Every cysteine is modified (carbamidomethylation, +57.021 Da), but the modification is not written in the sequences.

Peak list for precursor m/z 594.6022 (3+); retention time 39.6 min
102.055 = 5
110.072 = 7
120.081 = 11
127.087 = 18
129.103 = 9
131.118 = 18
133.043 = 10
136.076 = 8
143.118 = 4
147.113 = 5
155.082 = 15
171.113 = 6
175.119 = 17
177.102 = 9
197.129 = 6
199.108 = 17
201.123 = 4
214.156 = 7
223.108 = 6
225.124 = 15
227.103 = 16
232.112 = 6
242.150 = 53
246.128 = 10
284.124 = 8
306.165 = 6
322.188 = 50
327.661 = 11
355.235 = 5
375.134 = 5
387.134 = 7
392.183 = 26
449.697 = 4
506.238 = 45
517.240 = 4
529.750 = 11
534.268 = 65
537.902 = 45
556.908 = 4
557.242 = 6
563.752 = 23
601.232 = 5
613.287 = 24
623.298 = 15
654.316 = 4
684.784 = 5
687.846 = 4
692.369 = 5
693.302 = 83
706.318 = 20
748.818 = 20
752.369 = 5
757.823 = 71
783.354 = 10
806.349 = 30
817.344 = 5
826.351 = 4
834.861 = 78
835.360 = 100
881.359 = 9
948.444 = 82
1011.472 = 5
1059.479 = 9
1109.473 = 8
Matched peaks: 175.12 is y1 +R | 654.32 is y4 +CRY | 327.66 is y4++ | 783.35 is y5 +E | 392.18 is y5++ | 449.70 is y6++ +D | 1011.47 is y7 +I | 506.24 is y7++ | 563.75 is y8++ +D | 613.29 is y9++ +V | 693.30 is y10++ +C | 757.82 is y11++ +E | 806.35 is y12++ +P | 537.90 is y12+++ | 834.86 is y13++ +G | 556.91 is y13+++ | 171.11 is b2 +IG | 557.24 is b5 +PEC | 881.36 is y6-NH3 | 1109.47 is y8-NH3 | 684.78 is y10-NH3++ | 748.82 is y11-H2O++ | 826.35 is y13-NH3++ | 143.12 is a2 | 127.09 is GP-CO internal | 155.08 is GP internal | 199.11 is PE-CO internal | 227.10 is PE internal | 284.12 is GPE internal | 375.13 is CVD internal | 387.13 is PEC internal | 601.23 is PECVD internal | 102.06 is immonium E | 133.04 is immonium C(cam) | 136.08 is immonium Y | 835.36 is y13++ M+1
Plausible peptides: {"IGPECVDIDECRYR": "99%"}
Mods: only the fixed ones | Calculated monoisotopic mass: 1780.7873 Da | Precursor error: -1.4 ppm | Matched intensity: 63% | Cleavages seen: 11 of 13 | Protein match: EGF-containing fibulin-like extracellular matrix protein 2 (Efemp2, Q9WVJ9) | Taxon: Mus musculus | Residues the ladder does not order: C11-Y13

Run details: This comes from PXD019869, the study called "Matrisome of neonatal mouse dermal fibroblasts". The sample under study is from Mus musculus. Conditions of this sample: material: extracellular matrix deposited by neonatal dermal fibroblasts; genotype: wild type; extract: decellularized matrix, urea solubilized, deglycosylated, Lys-C/trypsin digest. Digested with trypsin. The experiment used LTQ Orbitrap Velos as its mass spectrometer.